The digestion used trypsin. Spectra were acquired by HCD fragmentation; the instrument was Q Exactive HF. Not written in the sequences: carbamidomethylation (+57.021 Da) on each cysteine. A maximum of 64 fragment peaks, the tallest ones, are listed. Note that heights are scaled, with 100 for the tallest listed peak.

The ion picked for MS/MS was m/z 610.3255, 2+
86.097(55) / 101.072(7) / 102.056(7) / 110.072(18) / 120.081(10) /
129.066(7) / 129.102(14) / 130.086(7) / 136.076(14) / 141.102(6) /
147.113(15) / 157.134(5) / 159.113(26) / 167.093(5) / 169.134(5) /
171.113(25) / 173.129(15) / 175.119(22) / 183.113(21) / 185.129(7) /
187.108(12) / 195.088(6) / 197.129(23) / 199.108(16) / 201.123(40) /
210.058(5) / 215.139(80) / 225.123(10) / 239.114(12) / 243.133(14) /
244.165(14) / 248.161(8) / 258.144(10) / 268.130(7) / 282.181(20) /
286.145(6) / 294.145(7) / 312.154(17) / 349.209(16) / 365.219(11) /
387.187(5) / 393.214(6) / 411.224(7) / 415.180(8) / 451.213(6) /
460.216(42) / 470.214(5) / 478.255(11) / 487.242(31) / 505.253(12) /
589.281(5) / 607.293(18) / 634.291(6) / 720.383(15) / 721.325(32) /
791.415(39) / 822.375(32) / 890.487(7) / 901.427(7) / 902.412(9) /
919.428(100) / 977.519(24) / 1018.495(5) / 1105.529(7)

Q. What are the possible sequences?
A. EISVAIEETTK - 0.99

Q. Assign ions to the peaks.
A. 86.097 immonium L/I, 102.056 a1, 129.102 y1-H2O, 130.086 y1-NH3, 147.113 y1, 215.139 a2, 225.123 b2-H2O, 243.133 b2, 248.161 y2, 258.144 internal SVA, 312.154 b3-H2O, 349.209 y3, 411.224 b4-H2O, 478.255 y4, 589.281 y5-H2O, 607.293 y5, 720.383 y6, 791.415 y7, 890.487 y8, 977.519 y9